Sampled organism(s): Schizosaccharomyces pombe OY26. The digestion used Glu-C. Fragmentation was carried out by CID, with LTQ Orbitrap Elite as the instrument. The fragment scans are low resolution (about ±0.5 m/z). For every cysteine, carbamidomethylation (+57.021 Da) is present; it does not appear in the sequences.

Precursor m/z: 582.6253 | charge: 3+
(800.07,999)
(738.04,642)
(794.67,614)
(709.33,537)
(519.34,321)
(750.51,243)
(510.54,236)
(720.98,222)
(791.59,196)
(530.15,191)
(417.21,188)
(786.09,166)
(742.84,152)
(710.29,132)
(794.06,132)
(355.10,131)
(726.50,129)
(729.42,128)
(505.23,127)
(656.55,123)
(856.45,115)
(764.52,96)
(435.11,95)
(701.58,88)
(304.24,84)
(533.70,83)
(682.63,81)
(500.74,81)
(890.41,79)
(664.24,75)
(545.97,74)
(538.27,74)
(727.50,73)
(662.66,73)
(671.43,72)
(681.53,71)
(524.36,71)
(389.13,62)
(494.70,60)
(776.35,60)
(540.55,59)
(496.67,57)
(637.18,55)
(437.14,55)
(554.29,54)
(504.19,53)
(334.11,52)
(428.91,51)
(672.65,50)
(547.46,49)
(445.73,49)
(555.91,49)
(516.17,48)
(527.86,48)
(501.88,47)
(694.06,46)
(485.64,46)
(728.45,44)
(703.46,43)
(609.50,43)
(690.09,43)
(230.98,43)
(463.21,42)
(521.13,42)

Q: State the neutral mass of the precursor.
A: Take the m/z, subtract 1.00728, multiply what remains by 3, and you get 1744.854 Da.

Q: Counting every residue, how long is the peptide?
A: The peptide has 15 residues.

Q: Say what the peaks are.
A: 709.33 = y6 | 355.10 = y6 2+ | 856.45 = y7 | 428.91 = y7 2+ | 656.55 = y11 2+ | 738.04 = y12 2+ | 794.67 = y13 2+ | 530.15 = y13 3+ | 435.11 = b4 | 776.35 = b7 | 890.41 = b8 | 445.73 = b8 2+ | 519.34 = b9 2+ | 694.06 = b12 2+ | 750.51 = b13 2+ | 500.74 = b13 3+ | 800.07 = b14 2+ | 533.70 = b14 3+ | 417.21 = b4-H2O | 710.29 = y6 isotope

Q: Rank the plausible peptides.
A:
#1 SAIYRNANFPDHLVE	almost certain

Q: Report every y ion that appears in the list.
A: y6, y7, y11, y12 and y13.

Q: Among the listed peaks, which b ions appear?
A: b4, b7, b8, b9, b12, b13 and b14.